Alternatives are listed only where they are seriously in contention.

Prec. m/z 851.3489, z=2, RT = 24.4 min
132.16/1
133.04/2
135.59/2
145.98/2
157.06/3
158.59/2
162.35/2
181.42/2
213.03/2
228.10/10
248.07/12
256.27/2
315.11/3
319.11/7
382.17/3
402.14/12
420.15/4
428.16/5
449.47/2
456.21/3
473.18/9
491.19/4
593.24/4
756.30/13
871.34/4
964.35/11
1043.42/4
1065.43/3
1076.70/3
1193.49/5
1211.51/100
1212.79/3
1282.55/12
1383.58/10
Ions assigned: y5 (593.24), y6 (756.30), y7 (871.34), y9 (1043.42), y11 (1211.51), y12 (1282.55), y13 (1383.58), b2 (248.07), b3 (319.11), b4 (420.15), b5 (491.19), y11-H2O (1193.49), b4-H2O (402.14), b5-H2O (473.18), imm. C(cam) (133.04)
Possible peptides:
1. SC[Carbamidomethyl]ATAPATADYDDDTK, very strong
Theoretical neutral mass: 1700.6836 Da
Precursor mass error: -0.2 ppm
Matched intensity: 77%
Backbone bonds with an ion: 8 of 15
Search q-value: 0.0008
Order not fixed by the main ion series: S1-C2, P6-A7, T8-A9, D12-K16

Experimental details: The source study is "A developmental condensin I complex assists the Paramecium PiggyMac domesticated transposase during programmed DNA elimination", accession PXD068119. Sample species: Paramecium tetraurelia. Peptides were produced with trypsin as the protease. The instrument in this experiment was timsTOF Pro 2.